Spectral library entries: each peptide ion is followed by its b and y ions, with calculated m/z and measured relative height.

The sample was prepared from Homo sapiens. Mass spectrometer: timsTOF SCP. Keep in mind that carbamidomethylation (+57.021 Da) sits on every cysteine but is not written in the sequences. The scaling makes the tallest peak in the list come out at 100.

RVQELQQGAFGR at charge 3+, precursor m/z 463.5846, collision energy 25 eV
<peaks>
379.209   48 (y3)
384.235   34 (b3)
450.246   44 (y4)
507.267   43 (y5)
513.278   100 (b4)
579.307   38 (b10^2)
626.362   67 (b5)
635.326   90 (y6)
754.421   31 (b6)
763.385   26 (y7)
</peaks>

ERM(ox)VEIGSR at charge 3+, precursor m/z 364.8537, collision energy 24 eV
<peaks>
319.172   94 (y3)
432.257   100 (y4)
433.186   78 (b3)
532.255   73 (b4)
561.299   65 (y5)
660.367   47 (y6)
661.297   75 (b5)
</peaks>

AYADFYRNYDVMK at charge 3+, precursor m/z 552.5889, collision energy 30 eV
<peaks>
278.153   60 (y2)
377.222   73 (y3)
385.181   63 (y6^2)
492.249   48 (y4)
568.240   68 (b5)
618.298   100 (y9^2)
675.811   95 (y10^2)
711.330   93 (y11^2)
769.355   35 (y6)
792.861   46 (y12^2)
1235.588   6 (y9)
1279.538   40 (b10)
</peaks>

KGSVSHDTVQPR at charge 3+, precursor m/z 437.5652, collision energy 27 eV
<peaks>
356.175   73 (b7^2)
406.698   82 (b8^2)
426.720   73 (y7^2)
459.256   82 (b5)
470.236   64 (y8^2)
600.346   45 (y5)
711.342   60 (b7)
715.373   12 (y6)
852.432   38 (y7)
939.464   100 (y8)
</peaks>

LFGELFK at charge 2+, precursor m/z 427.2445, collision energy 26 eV
<peaks>
294.181   83 (y2)
407.265   61 (y3)
447.224   82 (b4)
536.308   83 (y4)
593.329   100 (y5)
740.398   56 (y6)
</peaks>

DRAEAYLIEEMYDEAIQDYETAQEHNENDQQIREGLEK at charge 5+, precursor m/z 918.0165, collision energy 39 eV
<peaks>
223.634   6 (y4^2)
410.203   88 (b7^2)
466.745   45 (b8^2)
472.215   69 (b4)
486.777   55 (y8^2)
531.267   90 (b9^2)
543.252   37 (b5)
595.788   100 (b10^2)
661.308   73 (b11^2)
706.315   58 (b6)
819.400   63 (b7)
864.875   89 (b14^2)
932.484   46 (b8)
1061.526   45 (b9)
1190.569   27 (b10)
1321.609   12 (b11)
</peaks>

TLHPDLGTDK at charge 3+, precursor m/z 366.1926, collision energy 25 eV
<peaks>
262.140   65 (y2)
352.198   100 (b3)
363.187   88 (y3)
420.209   48 (y4)
441.719   84 (y8^2)
449.251   48 (b4)
533.293   61 (y5)
564.278   59 (b5)
648.320   33 (y6)
745.373   37 (y7)
</peaks>

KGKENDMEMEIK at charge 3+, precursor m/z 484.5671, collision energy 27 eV
<peaks>
260.197   69 (y2)
389.239   86 (y3)
443.261   47 (b4)
520.280   78 (y4)
532.231   61 (b9^2)
557.304   63 (b5)
649.323   65 (y5)
653.294   100 (b11^2)
672.331   40 (b6)
780.363   51 (y6)
932.414   15 (b8)
1009.433   70 (y8)
1063.455   75 (b9)
</peaks>

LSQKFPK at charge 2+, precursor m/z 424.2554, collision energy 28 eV
<peaks>
244.166   44 (y2)
329.182   16 (b3)
391.234   81 (y3)
457.277   17 (b4)
519.329   61 (y4)
604.345   16 (b5)
647.388   46 (y5)
701.398   19 (b6)
734.420   100 (y6)
</peaks>